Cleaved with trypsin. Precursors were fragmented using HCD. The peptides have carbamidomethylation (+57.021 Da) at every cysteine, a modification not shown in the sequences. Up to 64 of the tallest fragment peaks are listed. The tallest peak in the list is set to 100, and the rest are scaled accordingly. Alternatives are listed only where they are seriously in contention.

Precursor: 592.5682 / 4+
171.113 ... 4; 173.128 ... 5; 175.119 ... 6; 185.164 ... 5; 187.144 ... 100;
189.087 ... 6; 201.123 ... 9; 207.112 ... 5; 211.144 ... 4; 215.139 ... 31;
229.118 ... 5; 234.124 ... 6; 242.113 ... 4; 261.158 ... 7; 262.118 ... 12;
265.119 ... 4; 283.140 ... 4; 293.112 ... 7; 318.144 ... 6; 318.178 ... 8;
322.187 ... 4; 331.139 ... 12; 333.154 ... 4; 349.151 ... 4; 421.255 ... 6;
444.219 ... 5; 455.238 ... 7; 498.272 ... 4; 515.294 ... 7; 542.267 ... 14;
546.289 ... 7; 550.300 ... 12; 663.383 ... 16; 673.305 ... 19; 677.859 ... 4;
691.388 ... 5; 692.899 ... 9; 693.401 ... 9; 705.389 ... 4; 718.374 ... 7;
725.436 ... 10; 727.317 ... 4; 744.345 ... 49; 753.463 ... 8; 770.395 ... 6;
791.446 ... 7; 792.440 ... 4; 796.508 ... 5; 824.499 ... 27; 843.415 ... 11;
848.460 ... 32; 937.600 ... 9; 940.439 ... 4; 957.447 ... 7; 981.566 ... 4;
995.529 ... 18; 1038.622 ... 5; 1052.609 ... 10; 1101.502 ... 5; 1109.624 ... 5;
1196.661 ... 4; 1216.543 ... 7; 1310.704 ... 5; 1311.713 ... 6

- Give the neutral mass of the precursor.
  Result 2366.244 Da; calc: (m/z − 1.00728) × 4.

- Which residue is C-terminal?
  That is lysine (K).

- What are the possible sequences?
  {"TLASSLRPIVIDGSNVAMSHGNK": 0.99}

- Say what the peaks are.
  y2 = 261.158; y3 = 318.178; y4 = 455.238; y5 = 542.267; y6 = 673.305; y7 = 744.345; y8 = 843.415; y9 = 957.447; y11 = 1101.502; y12 = 1216.543; y21+++ = 718.374; b2 = 215.139; b10 = 1038.622; y7-NH3 = 727.317; y9-NH3 = 940.439; a2 = 187.144; int(VA) = 171.113; int(SL-CO) = 173.128; int(SL) = 201.123; int(PI) = 211.144; int(ID) = 229.118

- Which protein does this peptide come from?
  Probable ribonuclease ZC3H12D (ZC3H12D, A2A288), residues 84 to 106.

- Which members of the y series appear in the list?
  y2, y3, y4, y5, y6, y7, y8, y9, y11, y12 and y21.

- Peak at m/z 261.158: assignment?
  It is y2 at m/z 261.158: the last 2 residues (NK), charge 1+.

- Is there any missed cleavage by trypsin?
  No missed cleavages.